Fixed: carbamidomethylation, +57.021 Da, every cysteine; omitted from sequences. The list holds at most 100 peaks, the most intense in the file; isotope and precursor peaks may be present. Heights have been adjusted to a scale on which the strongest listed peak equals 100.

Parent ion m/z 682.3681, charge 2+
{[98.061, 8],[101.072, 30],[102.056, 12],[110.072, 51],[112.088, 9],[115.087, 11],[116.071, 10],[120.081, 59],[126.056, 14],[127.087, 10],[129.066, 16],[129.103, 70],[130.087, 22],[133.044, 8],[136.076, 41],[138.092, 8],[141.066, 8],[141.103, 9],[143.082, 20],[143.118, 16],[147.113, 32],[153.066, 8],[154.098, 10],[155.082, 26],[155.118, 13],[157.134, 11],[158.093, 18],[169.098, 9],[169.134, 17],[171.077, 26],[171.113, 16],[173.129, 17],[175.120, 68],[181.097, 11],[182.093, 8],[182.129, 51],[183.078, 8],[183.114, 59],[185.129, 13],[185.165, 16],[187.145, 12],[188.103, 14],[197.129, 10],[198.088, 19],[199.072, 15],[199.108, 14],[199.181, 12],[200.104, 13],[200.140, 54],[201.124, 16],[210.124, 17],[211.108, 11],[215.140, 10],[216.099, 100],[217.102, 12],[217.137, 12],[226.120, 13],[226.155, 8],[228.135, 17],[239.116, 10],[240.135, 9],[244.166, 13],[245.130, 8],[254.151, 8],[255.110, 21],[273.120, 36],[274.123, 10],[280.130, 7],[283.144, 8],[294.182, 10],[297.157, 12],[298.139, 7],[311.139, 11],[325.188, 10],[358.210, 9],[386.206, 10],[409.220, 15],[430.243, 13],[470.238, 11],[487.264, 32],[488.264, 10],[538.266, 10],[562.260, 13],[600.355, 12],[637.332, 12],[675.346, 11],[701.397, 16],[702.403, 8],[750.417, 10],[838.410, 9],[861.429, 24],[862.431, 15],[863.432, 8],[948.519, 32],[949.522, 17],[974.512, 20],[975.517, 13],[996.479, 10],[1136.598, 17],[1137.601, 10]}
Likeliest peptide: QVSTPTLVEYAR, 99%
Modified residues: none | Formula: C60H98N16O20 | Theoretical neutral mass: 1362.7143 Da | Matched intensity: 23% | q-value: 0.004 | Protein match: Albumin (ALB, Q6WDN9) | Specificity: one end was not made by the enzyme | Residues whose order the peaks leave open: Q1-V2, S3-T4, P5-T6, Y10-A11
Peak labels: 101.07 (a1); 102.06 (immonium E); 112.09 (immonium R-NH3); 136.08 (immonium Y); 158.09 (y1-NH3); 175.12 (y1); 200.14 (a2); 210.12 (b2-H2O); 211.11 (b2-NH3); 228.14 (b2); 297.16 (b3-H2O); 298.14 (b3-NH3); 409.22 (y3); 538.27 (y4); 637.33 (y5); 750.42 (y6); 948.52 (y8); 949.52 (y8 M+1); 1136.60 (y10); 1137.60 (y10 M+1)

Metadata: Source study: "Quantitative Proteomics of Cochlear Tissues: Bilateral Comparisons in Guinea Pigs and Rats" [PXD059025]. Species in the dataset: Rattus norvegicus and Cavia porcellus. Digestion protease: trypsin. The measurements used Q Exactive as the mass spectrometer and HCD for fragmentation.